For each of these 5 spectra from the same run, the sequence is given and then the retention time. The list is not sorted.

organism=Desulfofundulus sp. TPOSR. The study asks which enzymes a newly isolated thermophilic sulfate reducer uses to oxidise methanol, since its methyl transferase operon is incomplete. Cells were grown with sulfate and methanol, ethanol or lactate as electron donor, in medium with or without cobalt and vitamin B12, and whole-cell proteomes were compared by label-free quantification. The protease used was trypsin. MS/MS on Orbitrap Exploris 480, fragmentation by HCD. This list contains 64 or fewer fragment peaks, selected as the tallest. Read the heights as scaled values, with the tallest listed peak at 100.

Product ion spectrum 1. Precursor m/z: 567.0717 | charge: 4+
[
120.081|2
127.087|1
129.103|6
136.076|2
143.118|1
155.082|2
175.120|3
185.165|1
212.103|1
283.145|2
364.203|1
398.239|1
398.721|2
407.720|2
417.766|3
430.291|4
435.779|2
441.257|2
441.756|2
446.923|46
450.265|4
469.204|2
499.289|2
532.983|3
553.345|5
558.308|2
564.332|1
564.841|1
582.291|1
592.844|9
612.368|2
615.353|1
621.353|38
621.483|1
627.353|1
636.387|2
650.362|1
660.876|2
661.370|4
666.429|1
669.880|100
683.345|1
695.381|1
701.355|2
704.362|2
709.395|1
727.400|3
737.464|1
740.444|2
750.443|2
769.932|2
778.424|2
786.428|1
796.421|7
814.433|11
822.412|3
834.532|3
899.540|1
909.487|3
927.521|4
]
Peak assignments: 127.087: internal PG-CO, 155.082: internal PG, 175.120: y1, 212.103: internal PGG, 364.203: b7++, 407.720: b8++, 430.291: y3, 435.779: y7++, 446.923: y13+++, 469.204: internal PGGGAE, 499.289: b5, 564.332: y10++, 592.844: y11++, 612.368: b6, 621.353: y12++, 627.353: y5-NH3, 660.876: y13-H2O++, 661.370: y13-NH3++, 669.880: y13++, 709.395: b7-H2O, 727.400: b7, 740.444: y6-NH3, 769.932: y15++, 796.421: b8-H2O, 814.433: b8, 927.521: b9
Ranking:
  LKEAGLDSLPGGGAEILVDRVR, probability 0.99
Recorded at 30.2 min

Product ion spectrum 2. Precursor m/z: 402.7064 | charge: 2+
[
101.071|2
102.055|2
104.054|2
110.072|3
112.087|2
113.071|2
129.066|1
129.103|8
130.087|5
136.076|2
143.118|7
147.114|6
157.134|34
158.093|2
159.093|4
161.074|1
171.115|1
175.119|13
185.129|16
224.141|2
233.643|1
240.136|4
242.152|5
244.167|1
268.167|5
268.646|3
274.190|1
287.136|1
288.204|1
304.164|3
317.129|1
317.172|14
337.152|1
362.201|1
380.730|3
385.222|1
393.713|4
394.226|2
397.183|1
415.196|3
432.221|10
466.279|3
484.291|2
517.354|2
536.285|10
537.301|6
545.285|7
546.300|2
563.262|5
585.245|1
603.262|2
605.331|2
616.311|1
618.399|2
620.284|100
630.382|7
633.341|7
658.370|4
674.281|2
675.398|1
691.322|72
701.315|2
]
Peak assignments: 101.071: Imm-Q, 102.055: Imm-E, 104.054: Imm-M, 112.087: Imm-R-NH3, 129.066: internal AG, 157.134: a2, 158.093: y1-NH3, 175.119: y1, 185.129: b2, 224.141: b3-H2O, 242.152: b3, 287.136: y2-NH3, 304.164: y2, 317.129: internal GMQ, 415.196: y3-NH3, 432.221: y3, 563.262: y4, 603.262: y5-NH3, 620.284: y5, 691.322: y6
Ranking:
  LAGMQER, probability 0.99
Recorded at 11.0 min

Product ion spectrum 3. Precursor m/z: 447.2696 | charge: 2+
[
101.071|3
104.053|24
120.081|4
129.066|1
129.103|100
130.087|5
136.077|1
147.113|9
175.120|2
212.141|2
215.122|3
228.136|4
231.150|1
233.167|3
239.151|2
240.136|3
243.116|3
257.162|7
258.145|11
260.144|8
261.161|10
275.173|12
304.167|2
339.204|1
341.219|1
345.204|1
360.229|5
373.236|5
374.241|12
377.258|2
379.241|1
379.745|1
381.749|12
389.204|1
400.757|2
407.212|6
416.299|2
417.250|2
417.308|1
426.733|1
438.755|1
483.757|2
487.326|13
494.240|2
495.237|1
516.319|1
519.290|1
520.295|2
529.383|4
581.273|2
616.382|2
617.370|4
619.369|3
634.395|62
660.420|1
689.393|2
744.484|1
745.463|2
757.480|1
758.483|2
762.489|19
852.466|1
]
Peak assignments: 101.071: Imm-Q, 104.053: Imm-M, 120.081: Imm-F, 129.103: y1-H2O, 130.087: y1-NH3, 147.113: y1, 228.136: internal VQ, 233.167: internal FL-CO, 243.116: b2-NH3, 257.162: y2-H2O, 258.145: y2-NH3, 260.144: b2, 261.161: internal FL, 275.173: y2, 341.219: internal LVQ, 360.229: internal FLV, 373.236: y6-NH3++, 374.241: y3, 381.749: y6++, 389.204: b3-H2O, 407.212: b3, 438.755: prec-NH3++, 487.326: y4, 520.295: b4, 617.370: y5-NH3, 619.369: b5, 634.395: y5, 745.463: y6-NH3, 762.489: y6
Ranking:
  MKFLVQK, probability 0.99
Recorded at 16.8 min

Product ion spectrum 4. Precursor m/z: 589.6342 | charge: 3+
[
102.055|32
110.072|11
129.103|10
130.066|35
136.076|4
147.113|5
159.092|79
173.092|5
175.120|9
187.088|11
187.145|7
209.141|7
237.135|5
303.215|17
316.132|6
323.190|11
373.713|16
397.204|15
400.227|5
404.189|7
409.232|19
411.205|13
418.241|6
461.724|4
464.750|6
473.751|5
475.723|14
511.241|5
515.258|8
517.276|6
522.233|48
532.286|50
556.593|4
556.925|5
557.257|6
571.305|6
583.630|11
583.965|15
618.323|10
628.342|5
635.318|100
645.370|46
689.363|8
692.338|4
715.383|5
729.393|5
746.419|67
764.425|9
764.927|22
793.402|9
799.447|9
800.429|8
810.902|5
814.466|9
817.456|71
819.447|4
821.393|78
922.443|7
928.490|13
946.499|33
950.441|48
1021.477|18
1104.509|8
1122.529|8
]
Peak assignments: 102.055: Imm-E, 129.103: y1-H2O, 136.076: Imm-Y, 147.113: y1, 159.092: Imm-W, 173.092: internal AT, 303.215: y2, 316.132: internal WE, 323.190: y5++, 373.713: y6++, 409.232: y7++, 411.205: b6++, 418.241: y3, 464.750: y8-H2O++, 473.751: y8++, 475.723: b7++, 511.241: b8++, 515.258: y4-NH3, 522.233: b4, 532.286: y4, 583.630: prec-H2O+++, 583.965: prec-NH3+++, 628.342: y5-NH3, 635.318: b5, 645.370: y5, 729.393: y6-NH3, 746.419: y6, 793.402: a6, 799.447: y7-H2O, 800.429: y7-NH3, 810.902: b13++, 817.456: y7, 821.393: b6, 922.443: a7, 928.490: y8-H2O, 946.499: y8, 950.441: b7, 1021.477: b8, 1104.509: b9-H2O, 1122.529: b9
Ranking:
  YRSDIWEATLNDRK, probability 0.99
Recorded at 23.4 min

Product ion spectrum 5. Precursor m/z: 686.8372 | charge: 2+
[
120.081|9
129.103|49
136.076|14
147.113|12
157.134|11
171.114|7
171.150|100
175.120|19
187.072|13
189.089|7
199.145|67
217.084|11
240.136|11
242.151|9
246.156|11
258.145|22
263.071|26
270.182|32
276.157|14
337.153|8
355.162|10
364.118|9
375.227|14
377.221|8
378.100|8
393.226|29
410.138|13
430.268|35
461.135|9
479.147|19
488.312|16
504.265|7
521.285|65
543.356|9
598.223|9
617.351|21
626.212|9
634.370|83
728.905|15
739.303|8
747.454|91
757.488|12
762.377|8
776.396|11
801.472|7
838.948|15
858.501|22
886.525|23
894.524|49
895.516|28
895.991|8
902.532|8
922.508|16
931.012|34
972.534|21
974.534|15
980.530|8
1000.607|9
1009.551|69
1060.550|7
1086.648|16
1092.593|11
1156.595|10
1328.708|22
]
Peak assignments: 120.081: Imm-F, 175.120: y1, 189.089: a2, 217.084: b2, 246.156: y2, 364.118: b3, 378.100: internal DM(ox)D, 393.226: y3, 410.138: internal M(ox)DF, 461.135: b4-H2O, 479.147: b4, 521.285: y4, 598.223: a5, 626.212: b5, 634.370: y5, 739.303: b6, 747.454: y6, 894.524: y7, 1009.551: y8, 1092.593: y9-CH4SO, 1156.595: y9
Ranking:
  TDM(ox)DFLIQFAR, probability 0.99
Recorded at 37.5 min